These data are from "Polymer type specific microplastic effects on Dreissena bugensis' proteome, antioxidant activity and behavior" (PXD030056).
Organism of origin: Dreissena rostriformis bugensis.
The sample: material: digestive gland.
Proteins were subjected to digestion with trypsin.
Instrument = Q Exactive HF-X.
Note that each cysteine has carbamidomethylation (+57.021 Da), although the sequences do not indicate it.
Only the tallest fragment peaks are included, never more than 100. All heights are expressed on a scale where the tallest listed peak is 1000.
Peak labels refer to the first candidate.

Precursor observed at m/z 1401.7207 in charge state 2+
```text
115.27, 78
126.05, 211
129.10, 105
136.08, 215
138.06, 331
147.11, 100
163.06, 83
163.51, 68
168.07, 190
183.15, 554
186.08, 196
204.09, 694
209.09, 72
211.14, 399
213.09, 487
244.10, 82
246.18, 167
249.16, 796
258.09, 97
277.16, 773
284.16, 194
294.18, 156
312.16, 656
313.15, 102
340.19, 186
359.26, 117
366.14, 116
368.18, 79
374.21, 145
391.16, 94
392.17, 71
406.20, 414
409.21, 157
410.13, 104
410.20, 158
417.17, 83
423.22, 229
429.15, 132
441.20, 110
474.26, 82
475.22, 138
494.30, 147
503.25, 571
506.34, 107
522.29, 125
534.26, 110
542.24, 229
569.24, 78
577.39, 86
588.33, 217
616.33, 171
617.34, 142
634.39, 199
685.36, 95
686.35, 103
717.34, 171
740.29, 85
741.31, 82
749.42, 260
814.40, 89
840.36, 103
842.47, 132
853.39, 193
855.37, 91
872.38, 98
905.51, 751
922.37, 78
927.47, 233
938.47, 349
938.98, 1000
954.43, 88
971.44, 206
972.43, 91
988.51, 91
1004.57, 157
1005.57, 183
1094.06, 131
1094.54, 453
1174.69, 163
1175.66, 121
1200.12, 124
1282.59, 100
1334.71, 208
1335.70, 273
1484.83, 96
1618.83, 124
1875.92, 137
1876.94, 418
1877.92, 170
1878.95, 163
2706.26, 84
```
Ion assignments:
147.11 → y1 +K
246.18 → y2 +V
359.26 → y3 +L
506.34 → y4 +F
634.39 → y5 +Q
749.42 → y6 +D
905.51 → y8 +GV
1004.57 → y9 +V
1174.69 → y11 +GL
1334.71 → y12 +C
1875.92 → y17
938.47 → y17^2
1094.06 → y20^2 +PDV
277.16 → b2 +YI
406.20 → b3 +E
503.25 → b4 +P
616.33 → b5 +I
927.47 → b8 +PDV
129.10 → y1-H2O
249.16 → a2
312.16 → internal PDV
340.19 → internal IEP
391.16 → internal DQF
409.21 → internal PDVP
423.22 → internal PIPD
429.15 → internal PCGN
522.29 → internal PIPDV
542.24 → internal PCGNI
569.24 → internal PDVPC
136.08 → Y immonium
1005.57 → y9 M+1
Peptide call: YIEPIPDVPCGNICGLVGVDQFLVK
Assignment confidence: very strong
Modifications: only the fixed ones | Calculated monoisotopic mass: 2801.4132 Da | Precursor error: +4.9 ppm | Share of listed intensity explained: 43% | Backbone bonds with an ion: 15 of 24 | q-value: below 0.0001 | Protein match: Tr-type G domain-containing protein (DPMN_107685, A0A9D4K7C8) | Position in protein: 451-475 | Neutral mass: 2801.427 Da | Order taken from the database: Y1-I2, P6-V8, P9-I13, G15-L16, G18-V19